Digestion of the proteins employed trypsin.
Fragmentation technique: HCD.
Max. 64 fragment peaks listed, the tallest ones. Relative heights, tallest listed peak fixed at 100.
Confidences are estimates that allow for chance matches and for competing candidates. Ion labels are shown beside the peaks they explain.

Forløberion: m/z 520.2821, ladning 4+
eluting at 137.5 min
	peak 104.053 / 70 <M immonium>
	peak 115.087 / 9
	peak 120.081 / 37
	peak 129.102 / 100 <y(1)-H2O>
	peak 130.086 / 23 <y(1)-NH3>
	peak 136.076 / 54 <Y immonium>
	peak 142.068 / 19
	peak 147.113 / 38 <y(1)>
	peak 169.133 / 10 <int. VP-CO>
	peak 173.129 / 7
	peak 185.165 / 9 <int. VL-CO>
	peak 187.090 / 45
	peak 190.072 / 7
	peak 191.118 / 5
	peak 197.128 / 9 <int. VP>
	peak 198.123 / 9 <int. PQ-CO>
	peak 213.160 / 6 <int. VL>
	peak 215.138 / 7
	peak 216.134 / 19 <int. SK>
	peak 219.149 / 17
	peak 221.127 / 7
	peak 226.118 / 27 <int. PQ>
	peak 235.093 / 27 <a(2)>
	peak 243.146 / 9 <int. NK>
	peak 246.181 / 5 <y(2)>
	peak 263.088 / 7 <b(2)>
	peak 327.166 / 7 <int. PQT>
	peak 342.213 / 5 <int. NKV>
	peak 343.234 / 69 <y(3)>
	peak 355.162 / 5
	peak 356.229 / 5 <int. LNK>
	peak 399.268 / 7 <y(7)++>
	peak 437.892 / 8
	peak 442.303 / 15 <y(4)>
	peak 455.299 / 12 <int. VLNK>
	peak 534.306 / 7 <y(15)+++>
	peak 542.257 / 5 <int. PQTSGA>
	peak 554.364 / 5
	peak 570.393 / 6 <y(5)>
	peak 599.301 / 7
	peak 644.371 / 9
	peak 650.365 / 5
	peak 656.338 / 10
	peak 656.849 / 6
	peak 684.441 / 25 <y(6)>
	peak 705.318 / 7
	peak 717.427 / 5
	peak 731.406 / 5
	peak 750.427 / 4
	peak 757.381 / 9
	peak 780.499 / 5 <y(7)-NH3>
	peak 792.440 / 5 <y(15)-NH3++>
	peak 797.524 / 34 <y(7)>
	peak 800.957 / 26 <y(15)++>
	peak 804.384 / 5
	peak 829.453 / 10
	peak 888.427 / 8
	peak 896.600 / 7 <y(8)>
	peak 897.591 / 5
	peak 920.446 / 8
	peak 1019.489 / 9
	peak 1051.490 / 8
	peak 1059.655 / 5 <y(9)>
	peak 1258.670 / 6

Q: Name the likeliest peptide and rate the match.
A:
* MMSKPQTSGAYVLNKVPVK, 0.99

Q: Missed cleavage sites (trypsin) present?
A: 1 (after K15).

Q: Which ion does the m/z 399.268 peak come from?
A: m/z 399.268, ion y(7)++, the last 7 residues (LNKVPVK), charge 2+.

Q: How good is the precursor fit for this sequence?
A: With a calculated m/z of 520.2839, the error comes to -3.4 ppm.